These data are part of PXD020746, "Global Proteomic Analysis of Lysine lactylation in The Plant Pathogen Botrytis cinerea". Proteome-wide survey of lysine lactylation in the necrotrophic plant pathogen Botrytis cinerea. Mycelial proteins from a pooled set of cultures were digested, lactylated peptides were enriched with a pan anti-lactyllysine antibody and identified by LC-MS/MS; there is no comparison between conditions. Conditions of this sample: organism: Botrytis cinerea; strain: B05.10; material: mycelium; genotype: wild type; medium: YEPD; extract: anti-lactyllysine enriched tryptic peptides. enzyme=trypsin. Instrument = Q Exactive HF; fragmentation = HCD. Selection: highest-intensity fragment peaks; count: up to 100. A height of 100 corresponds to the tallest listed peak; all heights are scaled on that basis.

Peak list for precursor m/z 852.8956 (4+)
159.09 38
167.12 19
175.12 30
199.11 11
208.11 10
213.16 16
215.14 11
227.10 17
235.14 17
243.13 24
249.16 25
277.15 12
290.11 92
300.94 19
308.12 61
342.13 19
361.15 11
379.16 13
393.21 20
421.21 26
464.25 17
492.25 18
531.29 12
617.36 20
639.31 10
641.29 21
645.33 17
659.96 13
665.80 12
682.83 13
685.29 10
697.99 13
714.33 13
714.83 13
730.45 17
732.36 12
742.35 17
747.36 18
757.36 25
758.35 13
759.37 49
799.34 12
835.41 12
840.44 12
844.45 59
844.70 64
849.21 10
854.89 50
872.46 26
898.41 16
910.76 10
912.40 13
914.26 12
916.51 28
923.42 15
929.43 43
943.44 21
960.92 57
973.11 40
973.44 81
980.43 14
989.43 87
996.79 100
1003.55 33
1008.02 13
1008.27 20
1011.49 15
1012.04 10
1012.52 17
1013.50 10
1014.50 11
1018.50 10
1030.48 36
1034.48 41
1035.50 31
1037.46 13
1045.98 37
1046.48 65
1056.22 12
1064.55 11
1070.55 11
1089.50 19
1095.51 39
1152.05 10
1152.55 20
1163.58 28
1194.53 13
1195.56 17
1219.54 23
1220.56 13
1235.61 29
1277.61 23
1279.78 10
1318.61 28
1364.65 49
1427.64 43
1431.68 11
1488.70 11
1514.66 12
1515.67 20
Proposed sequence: GSYIAMGSDHSIVLGPDGHSPHYSWGFNTYR (high, 99%)
Modified residues: none | Precursor error: +3.4 ppm | Matched intensity: 57% | Order not shown by the fragments: G1-Y3, G7-H10, G18-H19, H22-Y23, G26-Y30
Annotation:
imm(W)	159.09
y1+	175.12
int(IV)	213.16
int(YI-CO)	249.16
int(YI)	277.15
b3-H2O+	290.11
b3+	308.12
int(NTY-H2O)	361.15
int(NTY)	379.16
a4+	393.21
b4+	421.21
a5+	464.25
b5+	492.25
y17+++	659.96
y10++	665.80
y11++	714.33
y11++ isotope	714.83
y6+	757.36
y14++	854.89
y15++	912.40
y25+++	929.43
y7+	943.44
y16++	960.92
y26+++	973.11
y26+++ isotope	973.44
y17-H2O++	980.43
y17++	989.43
y27+++	996.79
y8+	1030.48
y28+++	1034.48
y18-NH3++	1037.46
y18++	1045.98
y18++ isotope	1046.48
y19++	1095.51
y20++	1152.05
y20++ isotope	1152.55
y21++	1195.56
b12+	1219.54
b13+	1318.61
y11+	1427.64
b14+	1431.68
b15+	1488.70
y12+	1514.66
y12+ isotope	1515.67